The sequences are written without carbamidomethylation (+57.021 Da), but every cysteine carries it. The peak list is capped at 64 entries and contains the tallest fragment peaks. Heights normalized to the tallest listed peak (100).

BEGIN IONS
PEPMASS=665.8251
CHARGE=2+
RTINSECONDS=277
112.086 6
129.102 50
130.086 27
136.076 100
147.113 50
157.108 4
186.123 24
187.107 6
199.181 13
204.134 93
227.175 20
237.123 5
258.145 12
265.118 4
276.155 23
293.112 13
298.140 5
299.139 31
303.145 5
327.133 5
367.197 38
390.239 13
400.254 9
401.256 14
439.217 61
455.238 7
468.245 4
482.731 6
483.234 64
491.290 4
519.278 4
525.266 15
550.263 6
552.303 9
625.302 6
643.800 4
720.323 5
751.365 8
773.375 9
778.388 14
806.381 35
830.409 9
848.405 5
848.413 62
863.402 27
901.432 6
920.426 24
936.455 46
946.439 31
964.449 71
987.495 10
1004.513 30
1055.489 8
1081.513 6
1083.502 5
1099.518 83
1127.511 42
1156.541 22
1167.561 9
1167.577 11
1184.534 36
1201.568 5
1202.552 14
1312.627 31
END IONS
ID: YYRPPEGTYGK
Est. probability: 99%
Mods: none
Chemical formula: C62H87N15O18
Precursor error: +0.2 ppm
Matched intensity: 75%
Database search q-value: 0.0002
Neutral mass: 1329.636 Da
Stretches of unproven order: P5-E6
Assigned peaks: 147.113 (y1), 204.134 (y2), 367.197 (y3), 468.245 (y4), 525.266 (y5), 751.365 (y7), 848.413 (y8), 1004.513 (y9), 1167.577 (y10), 327.133 (b2), 483.234 (b3), 806.381 (b6), 863.402 (b7), 964.449 (b8), 482.731 (b8(2+)), 1127.511 (b9), 1184.534 (b10), 129.102 (y1-18), 130.086 (y1-17), 186.123 (y2-18), 187.107 (y2-17), 830.409 (y8-18), 987.495 (y9-17), 946.439 (b8-18), 299.139 (a2), 455.238 (a3), 778.388 (a6), 936.455 (a8), 1099.518 (a9), 1156.541 (a10), 237.123 (int(TY-28)), 265.118 (int(TY)), 112.086 (imm(R-17)), 136.076 (imm(Y))

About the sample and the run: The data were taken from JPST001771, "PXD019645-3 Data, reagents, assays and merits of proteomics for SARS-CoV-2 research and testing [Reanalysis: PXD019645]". The sample: material: cells. Proteolytic enzyme: trypsin. Acquired on Orbitrap Fusion Lumos.